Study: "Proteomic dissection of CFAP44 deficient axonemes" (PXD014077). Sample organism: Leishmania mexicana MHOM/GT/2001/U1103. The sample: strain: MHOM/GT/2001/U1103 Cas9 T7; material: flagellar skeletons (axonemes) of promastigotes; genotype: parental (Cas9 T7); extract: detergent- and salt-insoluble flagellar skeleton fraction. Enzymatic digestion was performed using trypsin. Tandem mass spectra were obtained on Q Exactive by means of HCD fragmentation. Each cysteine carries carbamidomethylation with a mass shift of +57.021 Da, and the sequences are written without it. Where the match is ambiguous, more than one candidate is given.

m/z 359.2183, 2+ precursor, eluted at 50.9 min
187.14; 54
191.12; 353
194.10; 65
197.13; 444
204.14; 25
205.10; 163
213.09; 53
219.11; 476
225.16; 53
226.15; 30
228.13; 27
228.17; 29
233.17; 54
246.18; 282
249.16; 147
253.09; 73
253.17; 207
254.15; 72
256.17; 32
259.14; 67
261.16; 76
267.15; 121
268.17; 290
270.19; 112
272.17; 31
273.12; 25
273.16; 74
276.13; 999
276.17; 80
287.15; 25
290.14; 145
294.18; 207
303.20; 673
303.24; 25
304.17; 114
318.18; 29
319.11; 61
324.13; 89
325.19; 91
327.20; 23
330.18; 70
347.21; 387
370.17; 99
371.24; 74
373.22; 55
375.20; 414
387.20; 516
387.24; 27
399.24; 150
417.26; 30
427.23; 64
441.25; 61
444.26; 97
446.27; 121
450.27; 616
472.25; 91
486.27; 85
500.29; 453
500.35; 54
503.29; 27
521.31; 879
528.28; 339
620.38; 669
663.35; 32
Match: PVAFGVK
Chance of being right: 0.95
Mods: none
Formula: C35H56N8O8
Monoisotopic mass: 716.4221 Da
Mass error: -0.1 ppm
Share of listed intensity explained: 50%
Bonds covered: 5 of 6
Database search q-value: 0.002
Precursor neutral mass: 716.422 Da
Peptide ends: one end was not made by the enzyme
Order not shown by the fragments: V6-K7
What each peak is: 197.13 (b2), 228.17 (y2-H2O), 246.18 (y2), 261.16 (y5^2), 268.17 (b3), 276.13 (int. AFG), 303.20 (y3), 304.17 (int. FGV), 318.18 (int. VAF), 375.20 (int. VAFG), 444.26 (a5), 450.27 (y4), 472.25 (b5), 521.31 (y5), 620.38 (y6)